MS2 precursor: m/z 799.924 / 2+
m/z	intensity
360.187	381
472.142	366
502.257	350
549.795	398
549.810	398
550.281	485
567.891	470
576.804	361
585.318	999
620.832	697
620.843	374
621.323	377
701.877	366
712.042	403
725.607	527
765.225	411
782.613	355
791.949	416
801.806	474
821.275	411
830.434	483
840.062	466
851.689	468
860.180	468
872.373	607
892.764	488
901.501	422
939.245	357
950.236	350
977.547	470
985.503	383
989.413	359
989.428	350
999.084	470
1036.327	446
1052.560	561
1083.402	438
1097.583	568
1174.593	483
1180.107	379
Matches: {"MRYVASYLLAALGGN": "90%"}
Modifications: none | Elemental formula: C72H115N19O20S | Calculated monoisotopic mass: 1597.8286 Da | Backbone bonds with an ion: 4 of 14 | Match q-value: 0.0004 | Order not fixed by the main ion series: M1-V4, S6-L9, L12-N15
Explained peaks: 360.187 is y4, 502.257 is y6, 550.281 is b4, 621.323 is b5, 1097.583 is b9

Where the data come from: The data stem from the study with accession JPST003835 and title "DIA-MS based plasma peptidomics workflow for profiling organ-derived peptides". Organism(s): Mus musculus. Recorded for this sample: material: liver; extract: endogenous peptide extract. Take into account that no protease digestion was applied to these peptides. These spectra were measured on timsTOF HT.